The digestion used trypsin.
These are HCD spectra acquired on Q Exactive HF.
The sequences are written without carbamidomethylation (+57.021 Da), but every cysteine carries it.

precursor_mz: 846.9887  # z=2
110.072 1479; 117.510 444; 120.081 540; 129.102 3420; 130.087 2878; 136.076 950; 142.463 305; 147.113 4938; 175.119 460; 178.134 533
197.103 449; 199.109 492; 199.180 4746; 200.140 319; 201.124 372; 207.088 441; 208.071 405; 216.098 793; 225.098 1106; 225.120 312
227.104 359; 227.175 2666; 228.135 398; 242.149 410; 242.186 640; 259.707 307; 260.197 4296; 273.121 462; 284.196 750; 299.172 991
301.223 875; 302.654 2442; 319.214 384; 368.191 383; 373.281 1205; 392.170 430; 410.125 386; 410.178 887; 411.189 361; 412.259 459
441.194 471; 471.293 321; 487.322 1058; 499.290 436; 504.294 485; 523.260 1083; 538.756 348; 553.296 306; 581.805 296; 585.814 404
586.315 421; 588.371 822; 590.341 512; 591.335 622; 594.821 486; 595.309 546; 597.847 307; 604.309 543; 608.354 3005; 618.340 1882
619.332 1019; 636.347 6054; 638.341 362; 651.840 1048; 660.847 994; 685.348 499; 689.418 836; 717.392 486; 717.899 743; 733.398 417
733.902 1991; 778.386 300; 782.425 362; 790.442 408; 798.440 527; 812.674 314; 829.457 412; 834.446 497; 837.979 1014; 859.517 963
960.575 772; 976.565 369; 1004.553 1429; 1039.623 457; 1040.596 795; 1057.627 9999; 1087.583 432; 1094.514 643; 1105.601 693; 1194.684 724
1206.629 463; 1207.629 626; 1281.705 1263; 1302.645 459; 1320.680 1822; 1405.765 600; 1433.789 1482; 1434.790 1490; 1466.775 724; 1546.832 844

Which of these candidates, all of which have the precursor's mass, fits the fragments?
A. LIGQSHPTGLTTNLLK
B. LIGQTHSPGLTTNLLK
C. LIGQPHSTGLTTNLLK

Chosen: A (LIGQSHPTGLTTNLLK). Matched fragment ions of the b and y series: 28 for A, 24 for B and 26 for C.

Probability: 99%
Annotated peaks: 147.113 [y1]; 260.197 [y2]; 373.281 [y3]; 487.322 [y4]; 588.371 [y5]; 689.418 [y6]; 859.517 [y8]; 960.575 [y9]; 1057.627 [y10]; 1194.684 [y11]; 597.847 [y11(2+)]; 1281.705 [y12]; 733.902 [y14(2+)]; 790.442 [y15(2+)]; 227.175 [b2]; 284.196 [b3]; 412.259 [b4]; 499.290 [b5]; 636.347 [b6]; 733.398 [b7]; 834.446 [b8]; 1004.553 [b10]; 1105.601 [b11]; 553.296 [b11(2+)]; 1320.680 [b13]; 660.847 [b13(2+)]; 1433.789 [b14]; 717.392 [b14(2+)]; 129.102 [y1-H2O]; 130.087 [y1-NH3]; 242.186 [y2-H2O]; 1039.623 [y10-H2O]; 1040.596 [y10-NH3]; 618.340 [b6-H2O]; 1087.583 [b11-H2O]; 594.821 [b12-H2O(2+)]; 595.309 [b12-NH3(2+)]; 651.840 [b13-H2O(2+)]; 199.180 [a2]; 471.293 [a5]; 608.354 [a6]; 837.979 [p-H2O(2+)]; 197.103 [internal SH-CO]; 199.109 [internal PT]; 200.140 [internal NL-CO]; 207.088 [internal SH-H2O]; 216.098 [internal QS]; 225.098 [internal SH]; 228.135 [internal NL]; 273.121 [internal GQS]; 299.172 [internal IGQ]; 410.178 [internal GQSH]; 110.072 [imm(H)]; 717.899 [b14(2+) M+1]; 1434.790 [b14 M+1]